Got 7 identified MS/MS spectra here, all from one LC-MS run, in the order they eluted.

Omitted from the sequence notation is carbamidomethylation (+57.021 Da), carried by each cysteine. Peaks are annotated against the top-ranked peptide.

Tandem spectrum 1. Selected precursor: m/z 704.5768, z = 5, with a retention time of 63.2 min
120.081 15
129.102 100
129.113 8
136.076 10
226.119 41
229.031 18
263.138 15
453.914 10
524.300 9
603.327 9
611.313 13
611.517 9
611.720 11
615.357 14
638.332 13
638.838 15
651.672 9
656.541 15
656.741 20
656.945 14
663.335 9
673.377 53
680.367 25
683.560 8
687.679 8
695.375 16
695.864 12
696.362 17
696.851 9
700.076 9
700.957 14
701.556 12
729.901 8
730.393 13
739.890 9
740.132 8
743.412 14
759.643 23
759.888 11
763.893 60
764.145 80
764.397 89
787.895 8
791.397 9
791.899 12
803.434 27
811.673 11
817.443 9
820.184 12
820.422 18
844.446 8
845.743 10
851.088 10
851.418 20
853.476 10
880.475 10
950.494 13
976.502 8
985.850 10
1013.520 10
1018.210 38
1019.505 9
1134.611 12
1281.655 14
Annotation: [(120.08, "F immonium"), (129.11, "R immonium"), (453.91, "y12+++"), (603.33, "y11-NH3++"), (615.36, "y6"), (680.37, "y12++"), (729.90, "y13++"), (743.41, "y7"), (803.43, "y14++"), (880.48, "y8"), (976.50, "y17++"), (985.85, "y26+++")]
Possible peptides:
- KLPQPPSHREAIVNSCVFVHQTLHQANARLA, probability 90%
Modifications: only the fixed ones | Bond coverage: 8 of 30 | Observed mass: 3517.848 Da | Order taken from the database: K1-P5, P6-N14, S15-V17, H20-L23, A26-A31

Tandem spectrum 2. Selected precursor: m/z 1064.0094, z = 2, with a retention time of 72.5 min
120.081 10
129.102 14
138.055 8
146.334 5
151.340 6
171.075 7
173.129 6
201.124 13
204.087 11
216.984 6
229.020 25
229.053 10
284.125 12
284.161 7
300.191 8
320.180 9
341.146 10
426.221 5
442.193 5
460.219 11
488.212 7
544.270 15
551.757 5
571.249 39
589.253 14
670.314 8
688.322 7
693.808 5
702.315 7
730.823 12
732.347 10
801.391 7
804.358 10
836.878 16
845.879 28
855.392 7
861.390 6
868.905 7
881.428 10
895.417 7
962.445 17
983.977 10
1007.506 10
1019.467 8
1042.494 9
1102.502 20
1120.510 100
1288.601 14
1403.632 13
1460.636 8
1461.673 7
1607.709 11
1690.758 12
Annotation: [(120.08, "F immonium"), (173.13, "internal TV-CO"), (201.12, "internal TV"), (284.13, "internal PAD"), (300.19, "internal VLS"), (320.18, "y3"), (341.15, "internal PADG"), (488.21, "internal PADGF"), (544.27, "b6"), (551.76, "b12-H2O++"), (693.81, "b15-NH3++"), (702.32, "b15++"), (730.82, "b16++"), (732.35, "b8"), (804.36, "b17++"), (845.88, "b18-H2O++"), (895.42, "b19-H2O++"), (962.45, "b10"), (1007.51, "y10"), (1019.47, "b11"), (1102.50, "b12-H2O"), (1120.51, "b12"), (1288.60, "b14"), (1403.63, "b15"), (1460.64, "b16"), (1607.71, "b17"), (1690.76, "b18-H2O")]
Possible peptides:
- KAASADSTTEGTPADGFTVLST, probability 90%
Modifications: none | Bond coverage: 10 of 21 | Observed mass: 2126.004 Da | Order taken from the database: K1-D6, S7-T8, T9-E10, P13-A14, T18-V19, L20-T22

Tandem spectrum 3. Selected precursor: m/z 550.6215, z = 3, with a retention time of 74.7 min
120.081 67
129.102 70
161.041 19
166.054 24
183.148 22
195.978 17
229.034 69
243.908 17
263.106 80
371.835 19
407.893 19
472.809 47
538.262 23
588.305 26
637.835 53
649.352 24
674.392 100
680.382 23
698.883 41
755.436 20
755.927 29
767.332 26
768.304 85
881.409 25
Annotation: [(120.08, "F immonium"), (166.05, "y1"), (263.11, "y2"), (588.31, "b9++"), (637.84, "b10++")]
Possible peptides:
- KNFNICLERVIPM(+15.99), probability 90%
Modifications: oxidation on M13 | Bond coverage: 4 of 12 | Observed mass: 1648.843 Da | Order taken from the database: K1-R9

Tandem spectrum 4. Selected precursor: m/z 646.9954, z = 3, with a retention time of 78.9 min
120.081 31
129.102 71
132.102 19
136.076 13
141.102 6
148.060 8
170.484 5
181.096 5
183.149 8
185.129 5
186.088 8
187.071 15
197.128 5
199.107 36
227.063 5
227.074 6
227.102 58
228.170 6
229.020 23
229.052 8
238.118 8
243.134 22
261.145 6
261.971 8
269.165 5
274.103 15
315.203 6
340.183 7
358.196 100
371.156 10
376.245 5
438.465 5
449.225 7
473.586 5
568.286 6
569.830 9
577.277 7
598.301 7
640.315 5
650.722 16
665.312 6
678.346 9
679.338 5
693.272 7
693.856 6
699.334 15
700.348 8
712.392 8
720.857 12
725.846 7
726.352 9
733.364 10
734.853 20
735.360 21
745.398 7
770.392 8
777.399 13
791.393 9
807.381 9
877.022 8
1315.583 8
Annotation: [(120.08, "F immonium"), (132.10, "y1"), (228.17, "b2"), (243.13, "y2-H2O"), (261.15, "y2"), (274.10, "internal SDA"), (315.20, "b3"), (340.18, "y3-H2O"), (358.20, "y3"), (598.30, "b10++"), (678.35, "b6"), (699.33, "b12++"), (725.85, "b13-H2O++"), (726.35, "b13-H2O++ M+1"), (734.85, "b13++"), (735.36, "b13++ M+1"), (791.39, "b14++"), (807.38, "b7")]
Possible peptides:
- KVSSFEEKM(+15.99)ISDAIPEL, probability 99%
Modifications: oxidation on M9 | Bond coverage: 10 of 16 | Observed mass: 1937.964 Da | Order taken from the database: K1-V2, S4-E6, K8-I10, S11-D12

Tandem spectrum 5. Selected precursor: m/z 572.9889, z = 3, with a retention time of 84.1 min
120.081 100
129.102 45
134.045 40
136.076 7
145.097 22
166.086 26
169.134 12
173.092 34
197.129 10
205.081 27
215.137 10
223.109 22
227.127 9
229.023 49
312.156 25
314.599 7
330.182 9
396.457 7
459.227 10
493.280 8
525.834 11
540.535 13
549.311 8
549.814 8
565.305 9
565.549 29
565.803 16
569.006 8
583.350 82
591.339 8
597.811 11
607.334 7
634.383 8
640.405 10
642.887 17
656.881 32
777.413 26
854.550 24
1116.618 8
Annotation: [(120.08, "F immonium"), (134.05, "y1"), (145.10, "internal TA-CO"), (169.13, "internal PV-CO"), (173.09, "internal TA"), (197.13, "internal PV"), (205.08, "y2"), (215.14, "internal IT"), (312.16, "internal PVD"), (525.83, "b10++"), (583.35, "b11++"), (640.41, "b6"), (656.88, "b12++"), (854.55, "b8")]
Possible peptides:
- KNGVKITLPVDFVTAD, probability 90%
Modifications: none | Bond coverage: 7 of 15 | Observed mass: 1715.945 Da | Order taken from the database: K1-I6, T7-L8, P9-V10, V13-T14

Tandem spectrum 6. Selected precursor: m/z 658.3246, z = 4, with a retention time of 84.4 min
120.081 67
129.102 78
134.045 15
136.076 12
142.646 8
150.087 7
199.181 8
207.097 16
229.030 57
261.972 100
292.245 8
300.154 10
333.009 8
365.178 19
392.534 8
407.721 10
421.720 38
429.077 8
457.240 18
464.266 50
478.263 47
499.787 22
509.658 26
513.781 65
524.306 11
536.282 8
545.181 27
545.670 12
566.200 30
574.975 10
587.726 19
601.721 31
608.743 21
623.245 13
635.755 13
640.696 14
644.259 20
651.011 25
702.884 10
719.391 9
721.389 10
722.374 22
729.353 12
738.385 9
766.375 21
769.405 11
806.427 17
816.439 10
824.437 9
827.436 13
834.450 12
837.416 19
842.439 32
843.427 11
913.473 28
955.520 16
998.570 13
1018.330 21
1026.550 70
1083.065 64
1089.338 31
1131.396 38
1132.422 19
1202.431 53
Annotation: [(120.08, "F immonium"), (134.05, "y1"), (136.08, "Y immonium"), (524.31, "b9++"), (702.88, "b12++"), (766.38, "y6"), (806.43, "b7"), (837.42, "y7")]
Possible peptides:
- KIKSDYAQLLEDM(+15.99)QNAFRSLED, probability 90%
Modifications: oxidation on M13 | Bond coverage: 6 of 21 | Observed mass: 2629.269 Da | Order taken from the database: K1-A7, Q8-L9, L10-D12, M13-N15, F17-E21

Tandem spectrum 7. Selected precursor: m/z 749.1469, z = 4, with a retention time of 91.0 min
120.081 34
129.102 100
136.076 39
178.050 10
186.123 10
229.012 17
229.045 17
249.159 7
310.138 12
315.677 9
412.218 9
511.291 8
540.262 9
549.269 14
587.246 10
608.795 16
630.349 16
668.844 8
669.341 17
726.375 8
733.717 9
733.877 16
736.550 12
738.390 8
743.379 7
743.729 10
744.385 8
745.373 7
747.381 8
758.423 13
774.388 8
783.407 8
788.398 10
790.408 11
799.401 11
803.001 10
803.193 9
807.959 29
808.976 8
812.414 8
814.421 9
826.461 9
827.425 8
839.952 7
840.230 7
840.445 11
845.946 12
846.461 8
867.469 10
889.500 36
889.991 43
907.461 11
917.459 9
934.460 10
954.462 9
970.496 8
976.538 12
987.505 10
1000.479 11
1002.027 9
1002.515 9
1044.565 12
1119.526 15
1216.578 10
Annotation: [(120.08, "F immonium"), (136.08, "Y immonium"), (310.14, "internal PPD"), (315.68, "y6++"), (412.22, "internal PEGK"), (587.25, "internal PPDYN"), (608.80, "y11++"), (630.35, "y6"), (726.38, "y7-H2O"), (744.39, "y7"), (758.42, "b13++"), (807.96, "b14++"), (889.50, "b15++"), (907.46, "y8"), (1119.53, "y10"), (1216.58, "y11")]
Possible peptides:
- KRLGSLVDEFKELVYPPDYNPEGKVT, probability 90%
Modifications: none | Bond coverage: 7 of 25 | Observed mass: 2992.558 Da | Order taken from the database: K1-L13, P17-D18, P21-T26

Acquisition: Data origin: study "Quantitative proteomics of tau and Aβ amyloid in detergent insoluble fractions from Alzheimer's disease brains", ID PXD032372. The biological material was derived from Homo sapiens. Conditions of this sample: material: frontal cortex; clinical group: Alzheimer's disease. Proteins were subjected to digestion with Lys-N. Setup: Orbitrap Eclipse, HCD.